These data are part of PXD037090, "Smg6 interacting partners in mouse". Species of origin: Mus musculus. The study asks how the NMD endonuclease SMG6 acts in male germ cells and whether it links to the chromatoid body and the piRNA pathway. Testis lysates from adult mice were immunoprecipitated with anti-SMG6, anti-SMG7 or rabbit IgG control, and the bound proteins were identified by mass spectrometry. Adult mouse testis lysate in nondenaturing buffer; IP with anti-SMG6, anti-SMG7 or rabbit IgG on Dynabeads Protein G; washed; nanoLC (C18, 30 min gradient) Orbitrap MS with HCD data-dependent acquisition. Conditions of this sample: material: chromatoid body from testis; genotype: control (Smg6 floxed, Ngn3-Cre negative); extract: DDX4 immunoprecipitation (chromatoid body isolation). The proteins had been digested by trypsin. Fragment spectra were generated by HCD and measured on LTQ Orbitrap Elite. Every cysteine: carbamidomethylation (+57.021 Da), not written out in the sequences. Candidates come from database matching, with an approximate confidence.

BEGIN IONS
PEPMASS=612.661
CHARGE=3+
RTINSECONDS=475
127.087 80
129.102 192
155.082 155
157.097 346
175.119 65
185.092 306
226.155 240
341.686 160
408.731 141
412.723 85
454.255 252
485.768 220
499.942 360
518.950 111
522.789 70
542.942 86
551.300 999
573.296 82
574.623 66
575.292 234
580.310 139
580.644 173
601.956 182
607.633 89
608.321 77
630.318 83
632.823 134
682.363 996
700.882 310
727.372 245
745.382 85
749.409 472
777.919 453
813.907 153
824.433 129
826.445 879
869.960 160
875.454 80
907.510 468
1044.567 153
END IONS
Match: PSPGPPMKHPKPSVHSR
Confidence in the match: 0.99
From protein: Nuclear transition protein 2 (Tnp2, P11378); Taxon: Mus musculus; Termini: one end was not made by the enzyme; Stretches of unproven order: P6-K8, P10-K11, P12-S16
Annotation:
| m/z | ion |
|---|---|
| 127.087 | internal PG-CO |
| 155.082 | internal PG |
| 157.097 | a2 |
| 175.119 | y1 |
| 185.092 | b2 |
| 226.155 | internal PK |
| 341.686 | y6++ |
| 454.255 | y8++ |
| 518.950 | y14+++ |
| 522.789 | y9++ |
| 551.300 | y15+++ |
| 580.310 | y16+++ |
| 580.644 | y16+++ iso1 |
| 608.321 | internal PGPPMK |
| 682.363 | y6 |
| 700.882 | y12++ |
| 749.409 | y13++ |
| 777.919 | y14++ |
| 826.445 | y15++ |
| 869.960 | y16++ |
| 907.510 | y8 |
| 1044.567 | y9 |